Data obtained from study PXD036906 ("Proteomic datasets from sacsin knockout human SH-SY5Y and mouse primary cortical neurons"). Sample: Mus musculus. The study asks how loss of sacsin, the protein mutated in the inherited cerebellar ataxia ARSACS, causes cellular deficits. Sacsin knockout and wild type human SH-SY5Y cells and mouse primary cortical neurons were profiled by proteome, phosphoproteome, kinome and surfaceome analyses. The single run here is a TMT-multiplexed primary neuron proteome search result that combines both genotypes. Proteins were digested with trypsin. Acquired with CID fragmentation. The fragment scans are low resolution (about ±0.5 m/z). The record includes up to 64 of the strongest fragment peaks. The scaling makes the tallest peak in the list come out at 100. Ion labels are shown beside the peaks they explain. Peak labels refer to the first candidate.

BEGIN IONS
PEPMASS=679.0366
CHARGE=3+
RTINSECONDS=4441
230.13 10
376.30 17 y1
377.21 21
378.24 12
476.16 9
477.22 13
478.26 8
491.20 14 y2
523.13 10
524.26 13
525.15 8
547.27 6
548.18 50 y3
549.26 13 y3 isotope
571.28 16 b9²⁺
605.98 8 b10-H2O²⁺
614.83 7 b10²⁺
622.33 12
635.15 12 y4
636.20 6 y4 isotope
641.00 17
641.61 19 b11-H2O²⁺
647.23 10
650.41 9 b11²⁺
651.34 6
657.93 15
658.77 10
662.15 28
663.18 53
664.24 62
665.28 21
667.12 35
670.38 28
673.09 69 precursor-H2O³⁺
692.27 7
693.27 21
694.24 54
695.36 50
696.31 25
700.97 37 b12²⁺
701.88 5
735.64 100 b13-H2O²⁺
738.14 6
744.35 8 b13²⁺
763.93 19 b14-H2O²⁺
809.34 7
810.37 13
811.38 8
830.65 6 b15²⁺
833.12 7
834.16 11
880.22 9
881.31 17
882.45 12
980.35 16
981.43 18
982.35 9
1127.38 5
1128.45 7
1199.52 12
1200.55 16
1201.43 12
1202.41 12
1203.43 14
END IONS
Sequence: (+229.16)-DSLPSLDLASATSGDK(+229.16)
Confidence in the match: 90%
Formula: C81[13C]8H149N19[15N]2O32
Calculated monoisotopic mass: 2034.0887 Da
Mass error: -0.3 ppm
Matched intensity: 34%
Source protein: WD repeat-containing protein 44 (Wdr44, Q6NVE8)
Residues: 301-316
Organism: Mus musculus
Measured neutral mass: 2034.088 Da
Residues whose order the peaks leave open: D1-A9